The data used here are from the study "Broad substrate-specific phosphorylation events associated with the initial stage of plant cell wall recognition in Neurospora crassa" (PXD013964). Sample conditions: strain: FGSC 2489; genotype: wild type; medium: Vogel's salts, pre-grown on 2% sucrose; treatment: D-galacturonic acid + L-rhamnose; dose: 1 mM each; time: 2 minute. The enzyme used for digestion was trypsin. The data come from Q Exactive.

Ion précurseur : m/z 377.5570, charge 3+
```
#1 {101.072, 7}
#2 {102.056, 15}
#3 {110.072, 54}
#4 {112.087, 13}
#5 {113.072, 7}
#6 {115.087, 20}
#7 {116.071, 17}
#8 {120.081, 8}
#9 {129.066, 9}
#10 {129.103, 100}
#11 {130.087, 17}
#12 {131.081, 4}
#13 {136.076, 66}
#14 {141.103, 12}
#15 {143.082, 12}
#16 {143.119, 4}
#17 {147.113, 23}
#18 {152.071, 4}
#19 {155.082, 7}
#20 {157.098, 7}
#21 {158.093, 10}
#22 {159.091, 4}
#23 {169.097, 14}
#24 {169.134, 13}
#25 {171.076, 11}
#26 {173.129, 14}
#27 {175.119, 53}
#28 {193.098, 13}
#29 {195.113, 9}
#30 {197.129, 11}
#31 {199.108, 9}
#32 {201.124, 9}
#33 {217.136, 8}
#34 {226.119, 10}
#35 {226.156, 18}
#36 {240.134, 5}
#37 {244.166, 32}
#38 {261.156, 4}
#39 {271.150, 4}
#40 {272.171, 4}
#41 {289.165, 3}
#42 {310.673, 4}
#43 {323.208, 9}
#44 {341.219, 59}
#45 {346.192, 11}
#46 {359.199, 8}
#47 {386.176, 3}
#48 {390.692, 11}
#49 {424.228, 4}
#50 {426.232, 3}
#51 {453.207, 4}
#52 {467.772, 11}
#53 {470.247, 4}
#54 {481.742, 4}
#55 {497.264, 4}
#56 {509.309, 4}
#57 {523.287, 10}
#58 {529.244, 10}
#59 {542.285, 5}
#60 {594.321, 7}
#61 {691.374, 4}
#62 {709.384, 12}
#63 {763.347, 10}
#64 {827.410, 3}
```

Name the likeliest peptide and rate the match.
VPPKAEPAPPK [99%]

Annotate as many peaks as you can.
{"y1-H2O+": 129.103, "y3+": 341.219, "y2+": 244.166, "y1+": 147.113, "y2-H2O+": 226.156, "y1-NH3+": 130.087, "E immonium": 102.056, "a2+": 169.134, "y7+": 709.384, "y7-H2O++": 346.192, "b2+": 197.129, "y9++": 467.772, "internal-PPKAE": 523.287, "y3-H2O+": 323.208, "internal-PKAEPA": 594.321, "y5+": 509.309, "y7-H2O+": 691.374, "y6-H2O++": 310.673, "internal-PKAE": 426.232}

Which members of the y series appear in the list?
y1, y2, y3, y5, y7 and y9.

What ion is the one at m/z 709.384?
The signal at m/z 709.384 corresponds to y7+, namely the last 7 residues (AEPAPPK), charge 1+.

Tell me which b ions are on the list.
b2.